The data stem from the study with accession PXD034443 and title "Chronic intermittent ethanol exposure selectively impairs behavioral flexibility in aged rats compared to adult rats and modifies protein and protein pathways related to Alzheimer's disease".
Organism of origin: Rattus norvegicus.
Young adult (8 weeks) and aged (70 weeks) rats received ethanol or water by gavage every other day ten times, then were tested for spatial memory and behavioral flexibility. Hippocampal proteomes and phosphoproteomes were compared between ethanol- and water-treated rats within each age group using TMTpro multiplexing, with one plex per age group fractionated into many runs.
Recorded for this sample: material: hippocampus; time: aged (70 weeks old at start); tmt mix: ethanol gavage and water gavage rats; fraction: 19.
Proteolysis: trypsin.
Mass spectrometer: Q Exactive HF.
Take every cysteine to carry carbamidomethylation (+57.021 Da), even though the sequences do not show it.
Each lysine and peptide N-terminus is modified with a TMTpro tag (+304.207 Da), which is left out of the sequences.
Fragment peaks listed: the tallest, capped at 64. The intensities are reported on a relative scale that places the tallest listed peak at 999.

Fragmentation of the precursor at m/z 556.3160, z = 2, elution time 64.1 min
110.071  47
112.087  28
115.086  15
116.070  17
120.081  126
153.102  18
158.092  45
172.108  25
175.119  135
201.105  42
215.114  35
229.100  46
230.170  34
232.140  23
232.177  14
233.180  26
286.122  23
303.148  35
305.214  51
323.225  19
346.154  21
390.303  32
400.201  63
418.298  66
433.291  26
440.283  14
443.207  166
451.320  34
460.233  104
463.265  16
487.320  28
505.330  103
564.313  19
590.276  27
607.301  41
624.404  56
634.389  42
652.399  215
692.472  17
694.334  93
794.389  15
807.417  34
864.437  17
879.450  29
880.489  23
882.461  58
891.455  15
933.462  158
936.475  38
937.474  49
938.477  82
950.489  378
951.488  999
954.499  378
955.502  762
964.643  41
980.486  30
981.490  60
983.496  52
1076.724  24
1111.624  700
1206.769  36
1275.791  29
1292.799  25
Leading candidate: LSFPMGR
ID confidence: firm, 99%
Modified residues: only the fixed ones
Matched intensity: 36%
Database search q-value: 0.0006
Neutral mass: 1110.617 Da
Order not shown by the fragments: P4-M5
Matched peaks:
110.071  47 = none
112.087  28 = immonium R-NH3
115.086  15 = none
116.070  17 = none
120.081  126 = immonium F
153.102  18 = none
158.092  45 = y_1-NH3
172.108  25 = none
175.119  135 = y_1
201.105  42 = none
215.114  35 = y_2-NH3
229.100  46 = none
230.170  34 = none
232.140  23 = y_2
232.177  14 = none
233.180  26 = none
286.122  23 = internal-PMG
303.148  35 = none
305.214  51 = intact tag
323.225  19 = none
346.154  21 = y_3-NH3
390.303  32 = a_1
400.201  63 = none
418.298  66 = b_1
433.291  26 = none
440.283  14 = none
443.207  166 = y_4-NH3
451.320  34 = none
460.233  104 = y_4
463.265  16 = none
487.320  28 = b_2-H2O
505.330  103 = b_2
564.313  19 = none
590.276  27 = y_5-NH3
607.301  41 = y_5
624.404  56 = a_3
634.389  42 = b_3-H2O
652.399  215 = b_3
692.472  17 = none
694.334  93 = y_6
794.389  15 = none
807.417  34 = none
864.437  17 = none
879.450  29 = none
880.489  23 = b_5
882.461  58 = none
891.455  15 = none
933.462  158 = none
936.475  38 = none
937.474  49 = none
938.477  82 = none
950.489  378 = none
951.488  999 = none
954.499  378 = none
955.502  762 = none
964.643  41 = none
980.486  30 = none
981.490  60 = none
983.496  52 = none
1076.724  24 = none
1111.624  700 = p
1206.769  36 = none
1275.791  29 = none
1292.799  25 = none